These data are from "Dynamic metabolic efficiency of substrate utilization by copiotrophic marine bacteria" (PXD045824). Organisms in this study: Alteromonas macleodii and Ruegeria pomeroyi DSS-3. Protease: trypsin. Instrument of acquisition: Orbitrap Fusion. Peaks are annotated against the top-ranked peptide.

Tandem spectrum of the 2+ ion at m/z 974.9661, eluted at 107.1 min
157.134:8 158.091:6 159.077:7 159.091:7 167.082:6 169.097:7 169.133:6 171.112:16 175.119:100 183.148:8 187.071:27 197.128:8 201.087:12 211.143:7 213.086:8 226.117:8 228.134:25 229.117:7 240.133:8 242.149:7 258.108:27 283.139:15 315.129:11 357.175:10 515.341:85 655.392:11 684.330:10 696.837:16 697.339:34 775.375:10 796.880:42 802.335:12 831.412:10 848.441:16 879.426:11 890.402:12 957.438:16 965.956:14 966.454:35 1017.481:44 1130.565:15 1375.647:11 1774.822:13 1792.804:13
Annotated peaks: y1-NH3 (158.091), internal GE-CO (159.077), b2 (171.112), y1 (175.119), internal GE (187.071), internal EA (201.087), b3 (228.134), internal GEA (258.108), internal AEN (315.129), b4 (357.175), y4 (515.341), y12(2+) (696.837), y14(2+) (796.880), b8 (802.335), y7-NH3 (831.412), y7 (848.441), precursor-H2O(2+) (965.956), precursor-NH3(2+) (966.454), y9-NH3 (1017.481), y10-NH3 (1130.565), y12-NH3 (1375.647), b17 (1774.822)
Match: AVGEAENMLGEMSDAIRR [fairly confident]
Chemical formula: C78H133N25O29S2; Error: +1.7 ppm; Explained intensity: 71%; Bond coverage: 8 of 17